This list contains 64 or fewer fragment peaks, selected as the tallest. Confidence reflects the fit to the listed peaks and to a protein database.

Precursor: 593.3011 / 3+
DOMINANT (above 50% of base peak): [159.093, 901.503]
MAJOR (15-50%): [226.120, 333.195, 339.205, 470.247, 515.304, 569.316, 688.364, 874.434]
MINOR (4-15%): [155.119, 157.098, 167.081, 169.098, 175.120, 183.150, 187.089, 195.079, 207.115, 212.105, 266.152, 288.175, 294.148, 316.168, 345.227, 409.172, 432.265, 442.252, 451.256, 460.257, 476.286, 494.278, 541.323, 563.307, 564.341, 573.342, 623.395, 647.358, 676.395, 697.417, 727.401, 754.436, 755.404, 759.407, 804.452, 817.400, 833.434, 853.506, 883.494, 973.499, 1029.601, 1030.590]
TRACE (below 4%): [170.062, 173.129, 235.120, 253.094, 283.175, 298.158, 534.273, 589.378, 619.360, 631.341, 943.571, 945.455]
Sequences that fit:
* TREFLWQEGHTAFR (0.99)
Precursor error: +6.7 ppm | Neutral mass: 1776.881 Da | Residues whose order the peaks leave open: T1-F4, T11-F13
Annotation:
159.093 W immonium
175.120 y1
316.168 y5^2+
494.278 y4
534.273 b4
619.360 a5
631.341 y5
647.358 b5
688.364 y6
817.400 y7
833.434 b6
945.455 y8
Likely co-fragmented peptide: GVKPQIMVWK/2 at m/z 593.35, with b2 157.098, y2 333.195, y3 432.265, y4 563.307, b6 623.395, y5 676.395, b7 754.436, y6 804.452, b8 853.506, y7 901.503, y8 1029.601

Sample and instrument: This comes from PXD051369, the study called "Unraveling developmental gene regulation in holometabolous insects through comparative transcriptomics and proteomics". The biological material was derived from Bombyx mori. Sample conditions: material: whole animal; time: egg, freshly laid (white); stage: egg. Proteins were subjected to digestion with trypsin. Spectra from Orbitrap Exploris 480, fragmentation method HCD.